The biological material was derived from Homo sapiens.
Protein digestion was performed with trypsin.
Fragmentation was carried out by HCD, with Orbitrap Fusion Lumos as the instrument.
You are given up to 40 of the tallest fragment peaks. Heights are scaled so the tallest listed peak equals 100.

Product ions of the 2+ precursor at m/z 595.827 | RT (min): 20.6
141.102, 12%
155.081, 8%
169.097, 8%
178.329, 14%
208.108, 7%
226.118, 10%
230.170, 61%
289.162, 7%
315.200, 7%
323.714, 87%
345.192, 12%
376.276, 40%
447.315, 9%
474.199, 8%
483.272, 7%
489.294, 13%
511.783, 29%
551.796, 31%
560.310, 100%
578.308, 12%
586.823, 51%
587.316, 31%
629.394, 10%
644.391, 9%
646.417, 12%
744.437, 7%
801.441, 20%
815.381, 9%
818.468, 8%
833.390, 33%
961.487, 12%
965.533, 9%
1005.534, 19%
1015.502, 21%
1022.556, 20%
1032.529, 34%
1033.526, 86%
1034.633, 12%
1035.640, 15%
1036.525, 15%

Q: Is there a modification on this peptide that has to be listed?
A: Yes, this peptide has a TMT 6/10/11-plex tag on K9.

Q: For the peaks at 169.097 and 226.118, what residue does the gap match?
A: Spacing 57.021 -> glycine (G), residue mass 57.021.

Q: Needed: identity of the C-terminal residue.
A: That is lysine (K).

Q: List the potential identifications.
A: APGFGDNRK(+229.16) - very strong, 99%

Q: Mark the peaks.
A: 141.102 is a2, 155.081 is internal-PG, 169.097 is b2, 208.108 is b3-H2O, 226.118 is b3, 230.170 is whole tag, 376.276 is y1, 474.199 is internal-PGFGD, 483.272 is y6(2+), 511.783 is y7(2+), 551.796 is y8-NH3(2+), 560.310 is y8(2+), 586.823 is parent-H2O(2+), 587.316 is parent-NH3(2+), 629.394 is y3-NH3, 646.417 is y3, 801.441 is y5-NH3, 815.381 is b8, 818.468 is y5, 965.533 is y6, 1005.534 is y7-NH3, 1022.556 is y7